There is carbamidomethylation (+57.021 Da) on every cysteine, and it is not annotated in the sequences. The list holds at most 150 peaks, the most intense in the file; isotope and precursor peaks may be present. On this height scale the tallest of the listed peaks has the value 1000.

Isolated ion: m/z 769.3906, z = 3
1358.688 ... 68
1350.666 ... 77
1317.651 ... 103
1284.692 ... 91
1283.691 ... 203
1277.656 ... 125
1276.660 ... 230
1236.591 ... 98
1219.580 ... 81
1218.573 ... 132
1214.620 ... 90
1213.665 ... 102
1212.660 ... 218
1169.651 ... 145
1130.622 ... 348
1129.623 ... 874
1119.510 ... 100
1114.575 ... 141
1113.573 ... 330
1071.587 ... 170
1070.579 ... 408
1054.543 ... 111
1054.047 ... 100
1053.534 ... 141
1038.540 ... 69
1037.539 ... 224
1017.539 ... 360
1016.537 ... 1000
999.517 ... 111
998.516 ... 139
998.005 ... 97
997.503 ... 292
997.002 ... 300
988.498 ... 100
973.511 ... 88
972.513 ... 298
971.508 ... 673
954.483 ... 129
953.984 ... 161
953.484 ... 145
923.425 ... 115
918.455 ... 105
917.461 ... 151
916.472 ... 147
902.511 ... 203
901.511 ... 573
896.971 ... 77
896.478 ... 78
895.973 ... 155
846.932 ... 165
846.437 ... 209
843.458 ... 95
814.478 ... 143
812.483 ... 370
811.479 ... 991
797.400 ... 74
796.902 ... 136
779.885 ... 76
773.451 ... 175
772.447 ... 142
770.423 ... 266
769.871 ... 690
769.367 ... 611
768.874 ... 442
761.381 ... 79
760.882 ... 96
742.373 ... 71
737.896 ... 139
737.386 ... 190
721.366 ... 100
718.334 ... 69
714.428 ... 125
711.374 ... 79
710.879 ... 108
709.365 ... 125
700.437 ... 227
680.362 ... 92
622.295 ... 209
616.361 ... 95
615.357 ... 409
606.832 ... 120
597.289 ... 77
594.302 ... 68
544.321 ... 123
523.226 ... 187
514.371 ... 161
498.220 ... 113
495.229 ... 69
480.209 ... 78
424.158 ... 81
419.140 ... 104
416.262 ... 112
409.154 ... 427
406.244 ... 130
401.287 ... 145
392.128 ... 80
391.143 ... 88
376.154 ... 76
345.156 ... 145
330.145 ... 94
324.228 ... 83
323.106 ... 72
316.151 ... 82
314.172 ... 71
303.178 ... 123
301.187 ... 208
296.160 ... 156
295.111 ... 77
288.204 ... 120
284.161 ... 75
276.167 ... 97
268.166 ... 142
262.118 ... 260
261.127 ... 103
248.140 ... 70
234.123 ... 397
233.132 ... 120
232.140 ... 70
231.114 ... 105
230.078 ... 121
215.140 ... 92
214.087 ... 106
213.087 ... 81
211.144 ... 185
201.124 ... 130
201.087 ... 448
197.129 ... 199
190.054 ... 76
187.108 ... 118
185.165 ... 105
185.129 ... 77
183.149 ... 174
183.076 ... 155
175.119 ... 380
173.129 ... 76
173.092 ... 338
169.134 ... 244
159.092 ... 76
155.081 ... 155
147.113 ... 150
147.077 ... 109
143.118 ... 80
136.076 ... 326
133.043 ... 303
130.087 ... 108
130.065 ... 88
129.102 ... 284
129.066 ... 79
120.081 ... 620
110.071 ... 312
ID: EALSDVVGDHNVVCPVAQLAGR
Probability correct: 99%
Chemical formula: C97H160N30O33S
Precursor error: +0.6 ppm
Cleavages seen: 19 of 21
From protein: Acetylcholinesterase (ACHE, P23795)
Protein positions: 426-447
Precursor neutral mass: 2305.150 Da
Labelled peaks: 110.07 Imm-H; 133.04 Imm-C(cam); 173.09 a_2; 175.12 y_1; 183.08 b_2-H2O; 201.09 b_2; 232.14 y_2; 268.17 internal PVA; 296.16 b_3-H2O; 303.18 y_3; 314.17 b_3; 316.15 internal LSD; 406.24 y_8++; 416.26 y_4; 424.16 internal GDHN; 498.22 b_5-H2O; 544.32 y_5; 597.29 b_6-H2O; 615.36 y_6; 616.36 y_6 M+1; 710.88 y_13++; 711.37 y_13++ M+1; 714.43 y_7; 796.90 y_15++; 797.40 y_15++ M+1; 811.48 y_8; 812.48 y_8 M+1; 846.44 y_16++; 846.93 y_16++ M+1; 895.97 y_17++; 896.48 y_17++ M+1; 896.97 y_17++ M+2; 953.48 y_18++; 953.98 y_18++ M+1; 954.48 y_18++ M+2; 971.51 y_9; 972.51 y_9 M+1; 973.51 y_9 M+2; 988.50 y_19-NH3++; 997.00 y_19++; 997.50 y_19++ M+1; 998.01 y_19++ M+2; 1053.53 y_20++; 1070.58 y_10; 1071.59 y_10 M+1; 1119.51 b_11-H2O; 1169.65 y_11; 1218.57 b_12-H2O; 1219.58 b_12-H2O M+1; 1236.59 b_12; 1283.69 y_12; 1284.69 y_12 M+1; 1317.65 b_13-H2O

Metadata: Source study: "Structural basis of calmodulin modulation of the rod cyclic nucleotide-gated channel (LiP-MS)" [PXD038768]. The material is from Bos taurus. Recorded for this sample: material: rod outer segment membranes. The peptides result from digestion with trypsin. Acquisition details: instrument Orbitrap Exploris 480, fragmentation HCD.